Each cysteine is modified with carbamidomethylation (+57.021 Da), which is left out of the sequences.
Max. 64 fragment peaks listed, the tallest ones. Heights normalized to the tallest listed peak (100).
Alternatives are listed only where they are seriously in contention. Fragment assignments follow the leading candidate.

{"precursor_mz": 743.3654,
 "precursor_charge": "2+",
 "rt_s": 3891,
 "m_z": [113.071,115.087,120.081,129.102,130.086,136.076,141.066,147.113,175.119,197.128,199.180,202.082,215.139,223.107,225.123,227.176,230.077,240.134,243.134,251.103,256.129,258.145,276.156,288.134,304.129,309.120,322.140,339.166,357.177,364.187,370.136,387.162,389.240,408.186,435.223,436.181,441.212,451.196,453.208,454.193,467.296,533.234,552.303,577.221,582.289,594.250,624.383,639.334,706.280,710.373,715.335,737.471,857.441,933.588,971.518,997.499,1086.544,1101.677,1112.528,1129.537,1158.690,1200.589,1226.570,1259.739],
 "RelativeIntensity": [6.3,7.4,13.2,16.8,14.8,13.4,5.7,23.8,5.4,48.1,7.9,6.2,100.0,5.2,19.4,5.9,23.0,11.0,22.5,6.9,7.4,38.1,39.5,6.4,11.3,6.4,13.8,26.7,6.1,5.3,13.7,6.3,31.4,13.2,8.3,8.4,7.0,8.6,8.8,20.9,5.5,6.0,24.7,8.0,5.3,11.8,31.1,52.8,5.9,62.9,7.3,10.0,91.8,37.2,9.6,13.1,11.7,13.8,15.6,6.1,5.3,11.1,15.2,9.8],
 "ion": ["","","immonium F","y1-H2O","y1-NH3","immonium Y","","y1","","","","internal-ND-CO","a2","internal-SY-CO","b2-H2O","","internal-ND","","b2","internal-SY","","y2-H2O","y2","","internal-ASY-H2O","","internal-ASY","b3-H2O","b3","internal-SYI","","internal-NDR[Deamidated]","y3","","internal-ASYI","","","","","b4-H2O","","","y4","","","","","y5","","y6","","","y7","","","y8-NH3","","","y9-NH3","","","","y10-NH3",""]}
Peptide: ELNDR[Deamidated]FASYIEK (prob. 0.99)
Mods: citrullination on R5 | Formula: C66H100N16O23 | Bond coverage: 9 of 11 | Protein: Glial fibrillary acidic protein (GFAP, P14136) | Protein positions: 75-86 | Taxon: Homo sapiens | Measured neutral mass: 1484.716 Da

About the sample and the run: The sample material stems from Homo sapiens. Sample details: clinical group: histologically normal; time: adult; material: spinal cord; extract: basic reversed-phase peptide fractionation; method: basic reversed-phase fractionation, LTQ Orbitrap Elite; fraction: 04. Acquired with HCD fragmentation.